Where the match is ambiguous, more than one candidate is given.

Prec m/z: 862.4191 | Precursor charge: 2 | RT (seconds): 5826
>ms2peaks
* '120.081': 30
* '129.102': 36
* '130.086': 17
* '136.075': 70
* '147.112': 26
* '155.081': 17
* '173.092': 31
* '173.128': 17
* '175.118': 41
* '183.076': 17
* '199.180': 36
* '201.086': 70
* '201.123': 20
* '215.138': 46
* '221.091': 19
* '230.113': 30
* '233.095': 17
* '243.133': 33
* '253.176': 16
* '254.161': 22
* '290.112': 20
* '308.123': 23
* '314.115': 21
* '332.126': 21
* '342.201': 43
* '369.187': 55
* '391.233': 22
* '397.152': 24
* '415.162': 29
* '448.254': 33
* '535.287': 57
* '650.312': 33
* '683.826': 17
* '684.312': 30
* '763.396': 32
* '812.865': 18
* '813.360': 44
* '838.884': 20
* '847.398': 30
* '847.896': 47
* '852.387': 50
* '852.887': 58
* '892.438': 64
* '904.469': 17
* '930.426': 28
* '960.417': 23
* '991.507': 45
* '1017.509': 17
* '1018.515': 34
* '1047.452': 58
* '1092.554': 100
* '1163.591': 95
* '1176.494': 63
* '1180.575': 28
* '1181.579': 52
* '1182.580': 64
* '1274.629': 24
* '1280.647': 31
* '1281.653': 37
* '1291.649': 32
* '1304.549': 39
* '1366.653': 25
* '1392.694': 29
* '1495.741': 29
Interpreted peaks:
147.112  y1 +K
391.233  y3 +PF
448.254  y4 +G
535.287  y5 +S
650.312  y6 +D
763.396  y7 +L
892.438  y8 +E
991.507  y9 +V
1092.554  y10 +T
1163.591  y11 +A
1291.649  y12 +Q
1392.694  y13 +T
201.086  b2 +EA
332.126  b3 +M
129.102  y1-H2O
130.086  y1-NH3
1274.629  y12-NH3
183.076  b2-H2O
314.115  b3-H2O
415.162  b4-H2O
173.092  a2
342.201  int. VEL
120.081  F immonium
Top hit: EAMTQATVELDSGPFK
Match probability: 90%
Alternatives: none close
Chemical formula: C74H118N18O27S | Precursor mass error: +5.9 ppm | Explained intensity: 40% | Bonds covered: 13 of 15 | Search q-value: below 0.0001 | Source protein: Plectin b (LOC115567390, A0A671WSJ2) | Location: 3276-3291 | Observed mass: 1722.824 Da | Order not fixed by the main ion series: E1-A2, P14-F15

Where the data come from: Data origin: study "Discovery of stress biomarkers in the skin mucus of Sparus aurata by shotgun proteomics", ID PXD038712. Sample source (organism): Sparus aurata. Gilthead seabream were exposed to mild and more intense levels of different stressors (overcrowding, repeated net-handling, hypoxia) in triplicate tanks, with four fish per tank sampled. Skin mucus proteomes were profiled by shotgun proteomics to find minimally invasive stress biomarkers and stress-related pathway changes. Conditions of this sample: material: skin mucus; treatment: hypoxia. Digestion protease: trypsin. The experiment used Q Exactive as its mass spectrometer.